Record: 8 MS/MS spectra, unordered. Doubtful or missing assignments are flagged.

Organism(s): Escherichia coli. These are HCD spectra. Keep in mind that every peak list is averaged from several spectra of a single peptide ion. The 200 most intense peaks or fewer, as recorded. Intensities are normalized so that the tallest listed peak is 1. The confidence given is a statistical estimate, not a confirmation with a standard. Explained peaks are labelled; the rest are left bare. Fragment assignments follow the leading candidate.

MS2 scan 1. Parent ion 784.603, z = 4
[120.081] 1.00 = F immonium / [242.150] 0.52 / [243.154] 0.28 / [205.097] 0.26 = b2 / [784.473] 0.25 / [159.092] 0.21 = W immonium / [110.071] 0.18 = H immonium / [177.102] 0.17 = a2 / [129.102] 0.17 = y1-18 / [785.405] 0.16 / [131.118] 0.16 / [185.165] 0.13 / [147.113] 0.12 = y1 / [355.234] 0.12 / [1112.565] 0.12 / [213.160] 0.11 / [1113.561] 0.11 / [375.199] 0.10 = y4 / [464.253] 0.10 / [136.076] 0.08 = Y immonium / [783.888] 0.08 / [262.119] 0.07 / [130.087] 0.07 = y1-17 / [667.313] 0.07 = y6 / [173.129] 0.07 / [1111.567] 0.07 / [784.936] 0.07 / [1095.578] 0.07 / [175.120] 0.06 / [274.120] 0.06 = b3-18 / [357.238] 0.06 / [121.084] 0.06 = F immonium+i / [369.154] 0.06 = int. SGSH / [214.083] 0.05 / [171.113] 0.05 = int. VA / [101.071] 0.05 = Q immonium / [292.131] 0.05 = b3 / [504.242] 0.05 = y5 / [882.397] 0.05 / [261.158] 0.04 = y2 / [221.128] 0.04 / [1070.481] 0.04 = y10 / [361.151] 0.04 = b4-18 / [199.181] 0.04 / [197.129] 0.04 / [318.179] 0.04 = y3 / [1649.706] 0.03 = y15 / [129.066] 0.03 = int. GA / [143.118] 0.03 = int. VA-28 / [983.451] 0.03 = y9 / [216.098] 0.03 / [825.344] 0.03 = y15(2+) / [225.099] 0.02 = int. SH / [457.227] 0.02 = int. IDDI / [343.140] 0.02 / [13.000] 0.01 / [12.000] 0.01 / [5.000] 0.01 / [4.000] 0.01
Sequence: FGSSISGSHVAIDDIEGAWNSSTQYEGGNK and a sodium ion in place of a proton (+21.982 Da), position not fixed by the fragments (confidence 0.90)
Organism: Escherichia coli

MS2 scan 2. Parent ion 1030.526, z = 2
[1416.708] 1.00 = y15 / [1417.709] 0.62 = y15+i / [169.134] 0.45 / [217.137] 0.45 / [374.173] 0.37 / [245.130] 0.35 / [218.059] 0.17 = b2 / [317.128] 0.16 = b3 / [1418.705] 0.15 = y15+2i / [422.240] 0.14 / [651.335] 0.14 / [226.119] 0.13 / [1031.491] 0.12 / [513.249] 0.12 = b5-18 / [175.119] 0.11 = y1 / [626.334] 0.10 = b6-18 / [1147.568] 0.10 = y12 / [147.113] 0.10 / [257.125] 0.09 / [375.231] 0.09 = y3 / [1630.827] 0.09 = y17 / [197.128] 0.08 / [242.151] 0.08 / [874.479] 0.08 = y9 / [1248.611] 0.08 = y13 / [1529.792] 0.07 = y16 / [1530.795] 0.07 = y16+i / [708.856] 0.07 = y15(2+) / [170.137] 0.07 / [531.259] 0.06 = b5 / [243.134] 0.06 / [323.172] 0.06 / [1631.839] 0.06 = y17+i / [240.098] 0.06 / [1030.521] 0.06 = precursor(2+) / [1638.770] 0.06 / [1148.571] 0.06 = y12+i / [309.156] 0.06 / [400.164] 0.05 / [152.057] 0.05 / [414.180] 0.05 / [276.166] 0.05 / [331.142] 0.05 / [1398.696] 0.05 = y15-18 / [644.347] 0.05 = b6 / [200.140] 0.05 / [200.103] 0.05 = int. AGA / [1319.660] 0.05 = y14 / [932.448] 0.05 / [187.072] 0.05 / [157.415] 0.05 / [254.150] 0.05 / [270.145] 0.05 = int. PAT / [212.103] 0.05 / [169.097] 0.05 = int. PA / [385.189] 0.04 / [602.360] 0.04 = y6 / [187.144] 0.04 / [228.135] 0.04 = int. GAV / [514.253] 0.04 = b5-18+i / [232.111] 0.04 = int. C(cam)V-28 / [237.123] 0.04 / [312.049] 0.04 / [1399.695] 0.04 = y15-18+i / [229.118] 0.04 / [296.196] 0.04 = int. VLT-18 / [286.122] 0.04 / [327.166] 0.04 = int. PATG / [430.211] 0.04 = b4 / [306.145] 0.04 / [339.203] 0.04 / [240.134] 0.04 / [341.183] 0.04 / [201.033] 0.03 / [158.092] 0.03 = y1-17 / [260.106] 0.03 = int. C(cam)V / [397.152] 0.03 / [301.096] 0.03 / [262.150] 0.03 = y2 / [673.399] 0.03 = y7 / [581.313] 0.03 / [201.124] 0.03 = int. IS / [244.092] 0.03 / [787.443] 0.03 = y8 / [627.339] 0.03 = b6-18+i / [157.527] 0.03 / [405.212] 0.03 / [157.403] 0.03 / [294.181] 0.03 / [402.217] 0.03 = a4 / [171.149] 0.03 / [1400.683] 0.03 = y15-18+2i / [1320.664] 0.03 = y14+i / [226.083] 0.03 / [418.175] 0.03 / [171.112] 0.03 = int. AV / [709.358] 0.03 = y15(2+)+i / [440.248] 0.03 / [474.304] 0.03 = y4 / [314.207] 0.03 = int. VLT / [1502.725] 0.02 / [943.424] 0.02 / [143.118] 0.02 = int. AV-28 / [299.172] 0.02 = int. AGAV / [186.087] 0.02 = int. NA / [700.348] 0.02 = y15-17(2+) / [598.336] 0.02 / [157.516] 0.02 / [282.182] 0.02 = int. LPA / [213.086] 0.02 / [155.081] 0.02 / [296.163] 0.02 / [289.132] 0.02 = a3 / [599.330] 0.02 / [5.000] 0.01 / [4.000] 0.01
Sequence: GC(cam)VLTLPATGSESNAGAVISR (confidence 0.99)
Chemical formula: C85H146N26O31S; Organism: Escherichia coli

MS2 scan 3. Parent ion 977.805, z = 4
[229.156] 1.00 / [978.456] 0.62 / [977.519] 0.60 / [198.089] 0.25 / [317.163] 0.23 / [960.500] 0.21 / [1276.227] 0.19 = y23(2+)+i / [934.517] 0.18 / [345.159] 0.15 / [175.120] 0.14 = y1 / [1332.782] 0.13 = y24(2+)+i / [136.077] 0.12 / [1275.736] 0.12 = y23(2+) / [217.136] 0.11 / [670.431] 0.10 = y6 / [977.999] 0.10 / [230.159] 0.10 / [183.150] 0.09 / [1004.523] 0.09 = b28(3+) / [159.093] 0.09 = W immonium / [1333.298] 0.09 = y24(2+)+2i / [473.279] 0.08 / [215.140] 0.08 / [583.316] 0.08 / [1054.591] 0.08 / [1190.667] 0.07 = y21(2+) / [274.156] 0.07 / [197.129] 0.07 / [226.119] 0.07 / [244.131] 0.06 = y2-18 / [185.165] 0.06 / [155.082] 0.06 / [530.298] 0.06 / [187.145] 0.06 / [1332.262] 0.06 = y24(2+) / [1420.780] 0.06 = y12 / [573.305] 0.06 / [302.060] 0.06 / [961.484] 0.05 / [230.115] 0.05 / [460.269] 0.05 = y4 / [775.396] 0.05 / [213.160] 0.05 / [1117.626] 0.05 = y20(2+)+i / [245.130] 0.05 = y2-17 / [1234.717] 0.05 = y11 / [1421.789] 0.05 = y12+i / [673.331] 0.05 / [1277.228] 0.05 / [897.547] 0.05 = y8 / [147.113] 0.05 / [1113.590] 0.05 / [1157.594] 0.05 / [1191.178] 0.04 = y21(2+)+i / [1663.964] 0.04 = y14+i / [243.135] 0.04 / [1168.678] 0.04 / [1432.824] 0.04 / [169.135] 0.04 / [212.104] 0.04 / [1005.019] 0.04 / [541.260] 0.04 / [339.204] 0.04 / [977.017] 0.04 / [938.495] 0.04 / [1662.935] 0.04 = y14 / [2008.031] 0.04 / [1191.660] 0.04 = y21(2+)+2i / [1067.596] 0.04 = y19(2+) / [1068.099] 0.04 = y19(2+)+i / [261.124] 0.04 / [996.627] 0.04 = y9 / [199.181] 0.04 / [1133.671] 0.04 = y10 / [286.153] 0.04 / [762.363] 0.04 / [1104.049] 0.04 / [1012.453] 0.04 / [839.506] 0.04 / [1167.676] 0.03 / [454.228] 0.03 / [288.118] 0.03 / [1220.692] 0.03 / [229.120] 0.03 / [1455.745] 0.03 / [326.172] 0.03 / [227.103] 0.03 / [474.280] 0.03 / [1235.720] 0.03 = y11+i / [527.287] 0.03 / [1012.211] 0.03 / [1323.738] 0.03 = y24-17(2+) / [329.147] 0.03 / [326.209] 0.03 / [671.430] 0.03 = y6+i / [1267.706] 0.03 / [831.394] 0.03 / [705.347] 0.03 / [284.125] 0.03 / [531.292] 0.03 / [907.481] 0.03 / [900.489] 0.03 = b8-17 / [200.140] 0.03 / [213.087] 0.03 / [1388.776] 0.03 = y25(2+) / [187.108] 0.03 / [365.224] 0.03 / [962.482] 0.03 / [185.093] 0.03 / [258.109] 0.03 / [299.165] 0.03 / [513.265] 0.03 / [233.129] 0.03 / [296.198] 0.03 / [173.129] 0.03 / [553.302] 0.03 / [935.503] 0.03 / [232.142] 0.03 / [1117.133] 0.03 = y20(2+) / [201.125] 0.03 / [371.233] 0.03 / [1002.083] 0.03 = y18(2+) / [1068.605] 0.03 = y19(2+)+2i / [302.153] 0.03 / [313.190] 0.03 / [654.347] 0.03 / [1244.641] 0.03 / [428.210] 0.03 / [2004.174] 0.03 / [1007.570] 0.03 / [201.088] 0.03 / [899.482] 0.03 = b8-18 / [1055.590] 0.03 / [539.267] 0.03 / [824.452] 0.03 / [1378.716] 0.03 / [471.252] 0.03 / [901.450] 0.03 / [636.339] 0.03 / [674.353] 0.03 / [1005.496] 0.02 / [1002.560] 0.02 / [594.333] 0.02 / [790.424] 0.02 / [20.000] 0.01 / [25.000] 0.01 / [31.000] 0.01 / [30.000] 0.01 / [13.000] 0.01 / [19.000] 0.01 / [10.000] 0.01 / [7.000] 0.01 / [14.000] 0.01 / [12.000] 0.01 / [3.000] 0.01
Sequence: GFLQKLTEGASILGLFVMGALVNKWTHVNIPLVVSR (confidence 0.90)
Chemical formula: C182H295N47O46S; Organism: Escherichia coli

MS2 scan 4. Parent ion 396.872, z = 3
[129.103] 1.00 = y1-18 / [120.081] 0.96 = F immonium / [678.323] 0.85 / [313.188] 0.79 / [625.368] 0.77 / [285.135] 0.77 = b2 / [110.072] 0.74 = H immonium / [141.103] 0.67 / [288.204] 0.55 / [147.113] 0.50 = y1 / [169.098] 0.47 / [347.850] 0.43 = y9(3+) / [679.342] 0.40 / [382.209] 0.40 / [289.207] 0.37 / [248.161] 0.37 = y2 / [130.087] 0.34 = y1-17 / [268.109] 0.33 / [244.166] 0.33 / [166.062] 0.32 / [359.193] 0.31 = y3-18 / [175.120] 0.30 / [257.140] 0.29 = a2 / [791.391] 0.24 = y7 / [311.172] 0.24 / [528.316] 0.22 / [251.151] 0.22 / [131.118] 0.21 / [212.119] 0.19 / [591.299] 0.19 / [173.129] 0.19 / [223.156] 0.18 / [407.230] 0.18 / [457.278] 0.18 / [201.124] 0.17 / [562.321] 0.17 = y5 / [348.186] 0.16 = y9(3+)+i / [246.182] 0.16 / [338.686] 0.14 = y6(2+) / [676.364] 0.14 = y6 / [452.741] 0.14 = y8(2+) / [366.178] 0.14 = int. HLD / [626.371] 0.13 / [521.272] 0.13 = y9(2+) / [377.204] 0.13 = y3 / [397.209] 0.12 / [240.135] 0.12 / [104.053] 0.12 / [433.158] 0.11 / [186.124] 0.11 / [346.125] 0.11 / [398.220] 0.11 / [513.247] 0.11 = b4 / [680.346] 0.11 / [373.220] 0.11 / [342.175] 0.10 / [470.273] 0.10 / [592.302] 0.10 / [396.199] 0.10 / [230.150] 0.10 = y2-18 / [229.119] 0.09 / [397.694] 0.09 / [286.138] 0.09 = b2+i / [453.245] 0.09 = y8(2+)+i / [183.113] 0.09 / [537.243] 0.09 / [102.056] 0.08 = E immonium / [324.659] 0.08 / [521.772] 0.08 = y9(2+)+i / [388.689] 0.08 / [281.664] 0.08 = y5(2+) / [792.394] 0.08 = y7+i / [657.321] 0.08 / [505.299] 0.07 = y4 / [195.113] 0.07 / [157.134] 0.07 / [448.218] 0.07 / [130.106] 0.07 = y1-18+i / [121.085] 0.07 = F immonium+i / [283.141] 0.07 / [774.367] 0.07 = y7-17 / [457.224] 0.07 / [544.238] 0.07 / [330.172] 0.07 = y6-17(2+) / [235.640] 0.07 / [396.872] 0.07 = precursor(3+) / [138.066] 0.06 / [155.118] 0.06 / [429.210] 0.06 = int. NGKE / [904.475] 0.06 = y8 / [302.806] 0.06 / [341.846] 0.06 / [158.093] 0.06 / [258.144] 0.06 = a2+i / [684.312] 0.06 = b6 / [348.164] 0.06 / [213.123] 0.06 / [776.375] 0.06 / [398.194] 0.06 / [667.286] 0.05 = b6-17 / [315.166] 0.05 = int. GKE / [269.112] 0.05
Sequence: FHLDNGKETK (confidence 0.99)
Chemical formula: C52H81N15O17

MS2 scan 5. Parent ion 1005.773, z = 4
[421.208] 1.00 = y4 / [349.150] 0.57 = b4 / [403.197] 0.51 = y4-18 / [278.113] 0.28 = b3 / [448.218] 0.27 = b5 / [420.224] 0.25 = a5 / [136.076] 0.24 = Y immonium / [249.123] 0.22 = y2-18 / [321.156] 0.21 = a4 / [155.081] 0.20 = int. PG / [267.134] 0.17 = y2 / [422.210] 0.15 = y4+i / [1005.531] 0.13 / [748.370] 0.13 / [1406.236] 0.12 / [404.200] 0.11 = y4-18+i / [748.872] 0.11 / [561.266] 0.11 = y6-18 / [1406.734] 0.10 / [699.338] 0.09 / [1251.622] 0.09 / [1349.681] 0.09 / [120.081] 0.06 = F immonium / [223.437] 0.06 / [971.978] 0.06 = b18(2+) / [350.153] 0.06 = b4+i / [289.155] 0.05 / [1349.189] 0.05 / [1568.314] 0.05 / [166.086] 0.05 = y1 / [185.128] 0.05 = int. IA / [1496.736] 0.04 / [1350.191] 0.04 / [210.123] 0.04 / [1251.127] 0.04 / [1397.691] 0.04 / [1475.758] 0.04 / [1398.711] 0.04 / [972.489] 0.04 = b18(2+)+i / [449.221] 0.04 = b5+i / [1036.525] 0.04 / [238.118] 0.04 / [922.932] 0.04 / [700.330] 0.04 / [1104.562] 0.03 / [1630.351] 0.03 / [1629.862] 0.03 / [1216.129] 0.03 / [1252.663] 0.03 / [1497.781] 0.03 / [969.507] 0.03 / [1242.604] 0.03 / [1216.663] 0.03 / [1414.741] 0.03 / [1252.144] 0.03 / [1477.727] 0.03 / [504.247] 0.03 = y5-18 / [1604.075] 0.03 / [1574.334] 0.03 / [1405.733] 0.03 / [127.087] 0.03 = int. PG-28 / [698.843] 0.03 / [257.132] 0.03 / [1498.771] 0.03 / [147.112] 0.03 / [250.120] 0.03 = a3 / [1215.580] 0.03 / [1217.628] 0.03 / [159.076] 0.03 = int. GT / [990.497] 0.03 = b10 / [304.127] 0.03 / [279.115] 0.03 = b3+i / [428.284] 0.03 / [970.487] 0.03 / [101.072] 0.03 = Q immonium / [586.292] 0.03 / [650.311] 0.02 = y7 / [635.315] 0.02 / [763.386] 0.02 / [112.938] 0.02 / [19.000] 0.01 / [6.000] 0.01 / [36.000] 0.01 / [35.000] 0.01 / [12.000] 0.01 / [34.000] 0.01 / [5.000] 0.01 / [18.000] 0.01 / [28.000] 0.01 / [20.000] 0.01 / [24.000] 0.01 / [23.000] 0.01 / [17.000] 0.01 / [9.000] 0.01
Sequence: GGYAVPAFNIHNLETMQVVVETAANLHAPVIIAGTPGTF (confidence 0.90)
Chemical formula: C183H283N47O53S; Organism: Escherichia coli

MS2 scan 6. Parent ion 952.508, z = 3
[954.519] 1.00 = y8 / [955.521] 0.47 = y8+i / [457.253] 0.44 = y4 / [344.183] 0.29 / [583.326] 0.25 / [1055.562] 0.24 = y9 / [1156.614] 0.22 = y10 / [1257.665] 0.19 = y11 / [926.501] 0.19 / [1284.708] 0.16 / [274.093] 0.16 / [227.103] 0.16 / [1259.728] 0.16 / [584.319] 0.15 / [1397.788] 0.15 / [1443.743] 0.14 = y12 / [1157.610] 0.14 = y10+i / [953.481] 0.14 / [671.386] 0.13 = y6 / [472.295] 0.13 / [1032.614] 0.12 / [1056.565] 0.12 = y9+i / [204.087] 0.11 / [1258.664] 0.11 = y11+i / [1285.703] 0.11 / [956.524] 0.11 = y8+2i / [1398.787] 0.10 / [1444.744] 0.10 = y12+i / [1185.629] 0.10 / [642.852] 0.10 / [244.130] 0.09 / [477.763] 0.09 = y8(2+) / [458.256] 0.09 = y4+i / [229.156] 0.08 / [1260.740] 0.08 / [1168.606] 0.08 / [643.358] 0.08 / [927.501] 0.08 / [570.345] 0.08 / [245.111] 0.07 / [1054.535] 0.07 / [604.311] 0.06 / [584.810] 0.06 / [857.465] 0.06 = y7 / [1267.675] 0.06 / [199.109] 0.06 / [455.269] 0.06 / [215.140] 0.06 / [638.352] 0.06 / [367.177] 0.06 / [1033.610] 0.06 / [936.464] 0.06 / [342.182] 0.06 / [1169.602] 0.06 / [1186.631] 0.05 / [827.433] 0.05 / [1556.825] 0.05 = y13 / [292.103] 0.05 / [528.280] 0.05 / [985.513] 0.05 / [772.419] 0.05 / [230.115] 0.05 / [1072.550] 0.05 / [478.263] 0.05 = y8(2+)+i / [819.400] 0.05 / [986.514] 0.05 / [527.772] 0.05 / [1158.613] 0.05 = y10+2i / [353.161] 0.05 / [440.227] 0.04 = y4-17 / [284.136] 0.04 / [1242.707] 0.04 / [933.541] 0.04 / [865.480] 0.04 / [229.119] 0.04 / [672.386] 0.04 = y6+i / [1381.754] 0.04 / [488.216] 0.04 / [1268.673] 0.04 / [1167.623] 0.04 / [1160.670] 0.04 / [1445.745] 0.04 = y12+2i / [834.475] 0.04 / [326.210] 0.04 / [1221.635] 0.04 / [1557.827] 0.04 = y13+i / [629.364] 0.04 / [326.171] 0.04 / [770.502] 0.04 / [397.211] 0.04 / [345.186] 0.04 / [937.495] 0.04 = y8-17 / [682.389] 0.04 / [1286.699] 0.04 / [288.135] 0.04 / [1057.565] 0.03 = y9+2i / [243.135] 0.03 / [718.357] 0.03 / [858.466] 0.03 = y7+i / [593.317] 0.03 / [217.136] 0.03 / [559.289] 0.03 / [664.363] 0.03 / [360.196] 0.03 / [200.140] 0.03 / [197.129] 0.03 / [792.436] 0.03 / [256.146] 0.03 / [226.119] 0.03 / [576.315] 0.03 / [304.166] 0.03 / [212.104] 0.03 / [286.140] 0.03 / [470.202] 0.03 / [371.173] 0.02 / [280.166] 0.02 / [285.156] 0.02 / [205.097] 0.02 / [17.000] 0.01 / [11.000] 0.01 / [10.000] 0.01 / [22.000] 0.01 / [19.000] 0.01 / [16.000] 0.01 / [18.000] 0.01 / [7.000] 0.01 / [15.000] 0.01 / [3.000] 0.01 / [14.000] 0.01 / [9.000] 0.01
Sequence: FAVSNVN(deam)GPISLVIWTTTPWTLPANR (confidence 0.80); else FAVSN(deam)VNGPISLVIWTTTPWTLPANR (confidence 0.10)
Organism: Escherichia coli

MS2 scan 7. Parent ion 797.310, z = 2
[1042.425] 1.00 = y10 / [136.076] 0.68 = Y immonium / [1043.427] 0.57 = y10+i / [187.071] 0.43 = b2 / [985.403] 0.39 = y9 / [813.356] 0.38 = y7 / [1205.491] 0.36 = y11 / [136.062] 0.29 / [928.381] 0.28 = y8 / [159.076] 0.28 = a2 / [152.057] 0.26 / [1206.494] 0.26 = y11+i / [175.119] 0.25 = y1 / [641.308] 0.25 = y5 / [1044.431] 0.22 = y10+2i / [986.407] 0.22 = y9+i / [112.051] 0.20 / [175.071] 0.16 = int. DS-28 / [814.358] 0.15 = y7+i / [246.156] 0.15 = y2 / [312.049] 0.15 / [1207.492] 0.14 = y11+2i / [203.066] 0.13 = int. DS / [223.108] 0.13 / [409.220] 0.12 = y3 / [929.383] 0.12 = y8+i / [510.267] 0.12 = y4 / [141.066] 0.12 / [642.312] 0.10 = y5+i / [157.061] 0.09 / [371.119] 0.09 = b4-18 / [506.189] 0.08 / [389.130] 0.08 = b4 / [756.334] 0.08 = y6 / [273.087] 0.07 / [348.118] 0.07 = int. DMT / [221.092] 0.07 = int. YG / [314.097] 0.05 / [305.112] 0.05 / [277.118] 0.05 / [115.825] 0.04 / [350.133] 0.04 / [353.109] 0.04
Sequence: GEDSYGGN(deam)GDMTYAR (confidence 0.99)
Chemical formula: C64H92N18O28S

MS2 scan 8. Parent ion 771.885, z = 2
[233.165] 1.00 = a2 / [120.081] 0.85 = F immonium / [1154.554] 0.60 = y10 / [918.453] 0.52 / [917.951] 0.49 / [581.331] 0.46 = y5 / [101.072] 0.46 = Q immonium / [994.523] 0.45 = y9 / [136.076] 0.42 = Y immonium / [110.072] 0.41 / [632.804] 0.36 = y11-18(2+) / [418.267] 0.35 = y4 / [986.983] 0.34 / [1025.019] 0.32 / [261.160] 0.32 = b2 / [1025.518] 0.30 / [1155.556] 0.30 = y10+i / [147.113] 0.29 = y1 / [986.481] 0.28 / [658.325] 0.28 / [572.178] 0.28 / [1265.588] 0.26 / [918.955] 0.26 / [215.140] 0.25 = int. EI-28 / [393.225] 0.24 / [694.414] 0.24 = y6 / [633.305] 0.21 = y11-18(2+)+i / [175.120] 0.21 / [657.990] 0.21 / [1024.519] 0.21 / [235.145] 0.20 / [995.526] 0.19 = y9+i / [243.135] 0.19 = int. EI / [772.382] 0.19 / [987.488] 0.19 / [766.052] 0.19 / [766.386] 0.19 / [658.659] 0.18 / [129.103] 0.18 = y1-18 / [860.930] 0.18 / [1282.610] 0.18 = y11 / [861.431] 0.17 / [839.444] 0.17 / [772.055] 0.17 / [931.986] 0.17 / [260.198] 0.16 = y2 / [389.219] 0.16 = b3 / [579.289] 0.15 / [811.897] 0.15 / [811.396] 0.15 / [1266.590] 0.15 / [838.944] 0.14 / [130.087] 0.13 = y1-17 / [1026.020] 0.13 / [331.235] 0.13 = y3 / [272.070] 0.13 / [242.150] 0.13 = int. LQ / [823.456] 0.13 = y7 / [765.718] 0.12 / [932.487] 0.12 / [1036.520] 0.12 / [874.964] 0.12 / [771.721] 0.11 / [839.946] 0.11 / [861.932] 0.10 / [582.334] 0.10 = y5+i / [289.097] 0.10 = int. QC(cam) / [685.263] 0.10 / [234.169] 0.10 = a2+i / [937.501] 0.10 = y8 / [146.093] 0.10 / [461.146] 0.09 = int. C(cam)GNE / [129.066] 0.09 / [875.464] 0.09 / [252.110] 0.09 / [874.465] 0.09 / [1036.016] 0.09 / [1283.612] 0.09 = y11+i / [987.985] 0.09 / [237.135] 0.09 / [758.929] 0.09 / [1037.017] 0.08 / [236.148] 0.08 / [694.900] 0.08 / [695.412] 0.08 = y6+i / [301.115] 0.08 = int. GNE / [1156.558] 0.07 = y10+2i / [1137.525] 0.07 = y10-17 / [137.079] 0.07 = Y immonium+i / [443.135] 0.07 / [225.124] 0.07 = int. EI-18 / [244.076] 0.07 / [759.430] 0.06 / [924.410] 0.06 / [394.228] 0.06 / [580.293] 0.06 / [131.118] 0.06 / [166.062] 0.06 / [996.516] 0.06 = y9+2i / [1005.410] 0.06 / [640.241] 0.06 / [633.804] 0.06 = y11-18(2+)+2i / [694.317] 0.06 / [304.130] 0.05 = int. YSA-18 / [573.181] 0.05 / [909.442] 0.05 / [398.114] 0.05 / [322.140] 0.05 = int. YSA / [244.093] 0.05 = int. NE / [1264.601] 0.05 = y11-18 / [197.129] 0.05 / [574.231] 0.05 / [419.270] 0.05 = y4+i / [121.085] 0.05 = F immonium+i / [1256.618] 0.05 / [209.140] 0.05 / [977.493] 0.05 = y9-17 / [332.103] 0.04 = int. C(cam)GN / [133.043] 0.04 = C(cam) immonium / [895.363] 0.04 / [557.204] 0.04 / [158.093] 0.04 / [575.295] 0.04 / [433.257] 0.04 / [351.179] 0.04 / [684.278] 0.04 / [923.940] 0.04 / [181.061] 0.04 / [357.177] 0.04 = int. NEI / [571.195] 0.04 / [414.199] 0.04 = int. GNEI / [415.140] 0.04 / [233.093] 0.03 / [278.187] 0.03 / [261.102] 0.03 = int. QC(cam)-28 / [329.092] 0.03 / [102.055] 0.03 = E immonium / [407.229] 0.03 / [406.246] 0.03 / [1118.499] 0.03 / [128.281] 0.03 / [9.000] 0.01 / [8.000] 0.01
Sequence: FLQC(cam)GNEIYSAIK (confidence 0.99)
Chemical formula: C69H107N17O21S